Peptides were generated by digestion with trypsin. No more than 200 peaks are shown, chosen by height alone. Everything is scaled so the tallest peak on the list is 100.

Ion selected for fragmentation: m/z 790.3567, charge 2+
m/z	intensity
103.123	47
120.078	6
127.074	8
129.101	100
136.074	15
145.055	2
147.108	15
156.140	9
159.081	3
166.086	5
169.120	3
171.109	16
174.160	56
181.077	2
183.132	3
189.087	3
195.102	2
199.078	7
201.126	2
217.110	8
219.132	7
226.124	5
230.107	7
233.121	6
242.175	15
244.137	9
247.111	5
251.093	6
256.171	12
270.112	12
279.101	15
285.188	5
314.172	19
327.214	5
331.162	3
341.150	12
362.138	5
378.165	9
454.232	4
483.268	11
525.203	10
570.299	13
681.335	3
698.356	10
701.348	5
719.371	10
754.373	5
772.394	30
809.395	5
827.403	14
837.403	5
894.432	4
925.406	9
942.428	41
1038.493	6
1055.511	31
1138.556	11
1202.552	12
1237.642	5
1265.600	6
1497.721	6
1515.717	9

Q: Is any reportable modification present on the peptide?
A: Yes, the following: oxidation on M4.

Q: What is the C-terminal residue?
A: N (asparagine).

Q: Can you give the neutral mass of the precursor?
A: A neutral mass of 1578.699 Da follows from (m/z − 1.00728) × 2.

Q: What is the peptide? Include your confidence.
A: YDVM[Oxidation]IDEQSPRPN
Conf.: 0.99

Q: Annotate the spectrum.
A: Y immonium = 136.074, b_2 = 279.101, internal-DVM[Oxidation] = 362.138, b_3 = 378.165, y_4 = 483.268, b_4 = 525.203, y_5 = 570.299, y_6-NH3 = 681.335, y_6 = 698.356, y_7-H2O = 809.395, y_7 = 827.403, y_8-NH3 = 925.406, y_8 = 942.428, y_9-NH3 = 1038.493, y_9 = 1055.511, y_10-CH4SO = 1138.556, y_10 = 1202.552

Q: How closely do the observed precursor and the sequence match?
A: With a calculated m/z of 790.3565, the error comes to +0.3 ppm.

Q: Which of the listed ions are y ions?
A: y4, y5, y6, y7, y8, y9 and y10.

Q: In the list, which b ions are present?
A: b2, b3 and b4.